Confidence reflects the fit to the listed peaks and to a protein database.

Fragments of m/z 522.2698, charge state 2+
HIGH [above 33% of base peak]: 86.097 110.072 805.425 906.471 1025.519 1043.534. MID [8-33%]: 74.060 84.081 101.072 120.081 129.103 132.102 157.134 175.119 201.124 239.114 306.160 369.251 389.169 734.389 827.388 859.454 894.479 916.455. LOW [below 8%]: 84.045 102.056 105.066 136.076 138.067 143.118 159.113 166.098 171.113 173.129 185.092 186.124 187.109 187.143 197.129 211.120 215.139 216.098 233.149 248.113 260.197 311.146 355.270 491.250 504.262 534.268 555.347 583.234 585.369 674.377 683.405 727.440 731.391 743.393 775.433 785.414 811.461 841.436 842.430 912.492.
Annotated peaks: 110.07 = imm. H, 1043.53 = precursor+, 805.43 = y7+, 906.47 = y8+, 86.10 = imm. L/I, 239.11 = b2+, 894.48 = b8+, 306.16 = y2+, 734.39 = y6+, 74.06 = imm. T, 211.12 = a2+, 534.27 = y4+
Top candidate: HTASILDRM (0.99)
Mods: none; Molecular formula: C43H74N14O14S; Theoretical neutral mass: 1042.5230 Da; Precursor mass error: +2.0 ppm; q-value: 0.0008; From protein: CD63 antigen (CD63, P08962); Protein positions: 131-139; Protein's organism: Homo sapiens; Precursor neutral mass: 1042.525 Da; Order taken from the database: S4-I5, L6-D7

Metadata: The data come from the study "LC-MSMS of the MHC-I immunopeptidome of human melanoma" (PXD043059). Organism(s): Homo sapiens. Experimental condition: extract: MHC class I immunoprecipitated peptides. No protease step here; the peptides were measured undigested. Spectra were acquired on orbitrap.